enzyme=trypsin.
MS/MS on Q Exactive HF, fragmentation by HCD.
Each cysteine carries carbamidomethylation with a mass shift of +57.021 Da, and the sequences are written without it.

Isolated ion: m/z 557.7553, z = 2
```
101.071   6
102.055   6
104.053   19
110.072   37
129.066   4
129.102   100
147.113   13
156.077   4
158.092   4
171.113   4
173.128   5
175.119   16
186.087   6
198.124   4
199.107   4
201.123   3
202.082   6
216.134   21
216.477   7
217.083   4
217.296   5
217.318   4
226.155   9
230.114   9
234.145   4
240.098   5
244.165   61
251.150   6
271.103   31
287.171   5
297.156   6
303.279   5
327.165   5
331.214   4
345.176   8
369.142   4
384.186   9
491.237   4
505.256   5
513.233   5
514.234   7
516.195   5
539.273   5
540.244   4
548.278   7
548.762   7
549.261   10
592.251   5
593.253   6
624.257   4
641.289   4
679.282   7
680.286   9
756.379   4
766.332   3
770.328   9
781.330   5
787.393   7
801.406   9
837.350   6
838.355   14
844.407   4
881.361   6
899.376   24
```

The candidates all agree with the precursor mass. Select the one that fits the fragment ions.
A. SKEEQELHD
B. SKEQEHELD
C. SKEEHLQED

The answer is SKEEQELHD, option A.

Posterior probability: 0.99
Assigned peaks: 271.103 y2; 384.186 y3; 513.233 y4; 641.289 y5; 770.328 y6; 899.376 y7; 514.234 y8 2+; 216.134 b2; 345.176 b3; 844.407 b7; 491.237 b8 2+; 624.257 y5-NH3; 881.361 y7-H2O; 198.124 b2-H2O; 199.107 b2-NH3; 327.165 b3-H2O; 516.195 internal-EEQE; 101.071 Q immonium; 102.055 E immonium; 110.072 H immonium